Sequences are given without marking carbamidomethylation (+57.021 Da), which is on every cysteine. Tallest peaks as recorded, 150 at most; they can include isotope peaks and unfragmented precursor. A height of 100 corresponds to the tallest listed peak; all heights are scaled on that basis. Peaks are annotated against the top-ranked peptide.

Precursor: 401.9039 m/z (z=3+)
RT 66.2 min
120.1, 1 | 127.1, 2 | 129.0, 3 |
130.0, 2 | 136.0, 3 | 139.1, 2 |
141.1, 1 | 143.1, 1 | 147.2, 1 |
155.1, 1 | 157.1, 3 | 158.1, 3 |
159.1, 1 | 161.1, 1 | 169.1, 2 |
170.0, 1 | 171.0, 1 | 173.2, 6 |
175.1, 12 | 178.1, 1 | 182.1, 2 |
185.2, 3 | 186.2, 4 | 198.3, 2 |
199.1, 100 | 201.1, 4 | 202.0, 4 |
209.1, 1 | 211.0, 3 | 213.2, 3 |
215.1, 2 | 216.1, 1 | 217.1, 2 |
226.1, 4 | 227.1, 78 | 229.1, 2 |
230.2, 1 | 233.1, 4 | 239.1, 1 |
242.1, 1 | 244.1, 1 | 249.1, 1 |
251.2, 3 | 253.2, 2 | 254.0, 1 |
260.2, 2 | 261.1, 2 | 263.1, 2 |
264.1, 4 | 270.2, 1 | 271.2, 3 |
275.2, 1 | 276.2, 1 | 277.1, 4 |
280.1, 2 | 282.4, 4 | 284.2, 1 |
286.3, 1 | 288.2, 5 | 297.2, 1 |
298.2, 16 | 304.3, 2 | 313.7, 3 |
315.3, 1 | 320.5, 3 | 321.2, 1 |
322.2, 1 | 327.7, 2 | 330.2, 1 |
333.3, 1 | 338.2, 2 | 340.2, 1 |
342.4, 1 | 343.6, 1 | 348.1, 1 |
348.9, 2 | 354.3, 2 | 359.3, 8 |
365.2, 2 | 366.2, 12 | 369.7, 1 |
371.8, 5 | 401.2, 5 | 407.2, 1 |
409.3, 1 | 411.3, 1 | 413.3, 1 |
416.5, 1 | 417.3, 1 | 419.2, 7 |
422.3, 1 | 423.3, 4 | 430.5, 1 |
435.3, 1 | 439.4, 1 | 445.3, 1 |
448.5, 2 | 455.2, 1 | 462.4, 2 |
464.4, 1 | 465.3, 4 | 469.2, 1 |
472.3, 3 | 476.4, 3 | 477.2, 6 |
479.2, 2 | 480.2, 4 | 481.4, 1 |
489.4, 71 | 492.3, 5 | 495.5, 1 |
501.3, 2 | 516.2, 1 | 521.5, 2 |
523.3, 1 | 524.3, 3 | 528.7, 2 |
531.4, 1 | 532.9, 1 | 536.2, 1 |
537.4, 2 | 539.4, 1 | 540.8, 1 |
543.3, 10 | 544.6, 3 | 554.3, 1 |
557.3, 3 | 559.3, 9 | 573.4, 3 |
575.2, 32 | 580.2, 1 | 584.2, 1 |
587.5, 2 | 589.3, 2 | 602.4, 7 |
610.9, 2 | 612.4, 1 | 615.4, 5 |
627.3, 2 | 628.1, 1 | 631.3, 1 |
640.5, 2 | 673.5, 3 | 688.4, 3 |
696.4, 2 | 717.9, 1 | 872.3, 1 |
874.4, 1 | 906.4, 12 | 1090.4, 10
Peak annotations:
175.1: y_1 +R
559.3: y_5
906.4: y_8 +PLH
489.4: y_9++ +A
227.1: b_2 +LL
298.2: b_3 +A
371.8: b_7++
199.1: a_2
Rank 1: LLAPLHPESAR (0.98)
Modifications: none
Theoretical neutral mass: 1202.6772 Da
Precursor error: +10.5 ppm
Intensity explained: 46%
Bonds covered: 5 of 10
Observed mass: 1202.690 Da
Order taken from the database: P4-H6, E8-A10

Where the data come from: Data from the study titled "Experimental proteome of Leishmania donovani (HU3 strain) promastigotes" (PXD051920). The analysed material came from Leishmania donovani. The sample: strain: HU3; material: promastigote cells; time: mid-logarithmic growth phase; medium: RPMI with 10% fetal bovine serum and hemin. Digestion of the proteins employed trypsin. Source instrument: LTQ Orbitrap Velos. Expect fragment mass errors of up to 0.5 m/z.